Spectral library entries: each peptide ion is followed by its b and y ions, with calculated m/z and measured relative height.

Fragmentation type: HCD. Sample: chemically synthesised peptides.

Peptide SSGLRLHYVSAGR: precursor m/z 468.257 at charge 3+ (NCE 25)
[390.210, 100] = y4
[457.746, 91] = b8^2+
[489.278, 84] = y5
[614.849, 83] = y11^2+
[376.214, 79] = b7^2+
[652.341, 40] = y6
[751.421, 37] = b7
[658.365, 30] = y12^2+
[507.280, 26] = b9^2+
[175.071, 16] = b2
[303.178, 9] = y3
[326.674, 8] = y6^2+
[614.362, 8] = b6
[529.796, 8] = y9^2+
[395.204, 7] = y7^2+
[586.338, 5] = y10^2+
[550.796, 4] = b10^2+
[914.484, 4] = b8
[501.278, 4] = b5
[175.119, 3] = y1
[232.140, 2] = y2
[451.746, 2] = y8^2+
[232.093, 2] = b3
[245.143, 1] = y5^2+
[789.400, 1] = y7
[902.484, 1] = y8
[195.608, 1] = y4^2+
[345.177, 1] = b4
[251.143, 1] = b5^2+
[307.685, 1] = b6^2+
[1013.553, 1] = b9

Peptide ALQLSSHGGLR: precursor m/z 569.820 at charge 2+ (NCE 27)
[477.759, 100] = y9^2+
[713.369, 97] = y7
[313.187, 84] = b3
[826.453, 70] = y8
[626.337, 39] = y6
[534.301, 35] = y10^2+
[185.128, 33] = b2
[954.512, 28] = y9
[539.305, 27] = y5
[402.246, 24] = y4
[413.730, 15] = y8^2+
[426.271, 15] = b4
[175.119, 8] = y1
[513.303, 7] = b5
[345.224, 5] = y3
[737.394, 5] = b7
[357.188, 3] = y7^2+
[964.521, 3] = b10
[794.416, 2] = b8
[600.335, 1] = b6
[313.672, 1] = y6^2+
[288.203, 1] = y2
[851.437, 1] = b9
[1067.596, 1] = y10

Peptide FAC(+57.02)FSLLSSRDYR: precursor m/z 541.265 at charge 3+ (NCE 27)
[702.340, 100] = y11^2+
[622.325, 44] = y10^2+
[338.182, 42] = y2
[737.859, 41] = y12^2+
[548.791, 24] = y9^2+
[219.113, 19] = b2
[379.143, 10] = b3
[505.275, 4] = y8^2+
[392.191, 3] = y6^2+
[448.733, 3] = y7^2+
[175.119, 1] = y1
[642.806, 1] = b11^2+
[726.328, 1] = b6
[453.209, 1] = y3
[526.212, 1] = b4
[896.458, 1] = y7

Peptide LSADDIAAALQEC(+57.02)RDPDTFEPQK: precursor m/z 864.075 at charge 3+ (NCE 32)
[372.224, 100] = y3
[988.463, 38] = y17^2+
[201.123, 34] = b2
[952.944, 22] = y16^2+
[961.463, 18] = y8
[917.425, 16] = y15^2+
[502.214, 15] = b5
[147.113, 13] = y1
[387.187, 13] = b4
[749.383, 12] = y6
[1239.066, 12] = y22^2+
[1160.031, 11] = y20^2+
[1102.518, 9] = y19^2+
[1045.005, 8] = y18^2+
[881.907, 7] = y14^2+
[825.365, 7] = y13^2+
[501.267, 7] = y4
[1195.550, 6] = y21^2+
[275.171, 6] = y2
[648.335, 4] = y5
[615.298, 4] = b6
[828.410, 4] = b9
[757.373, 3] = b8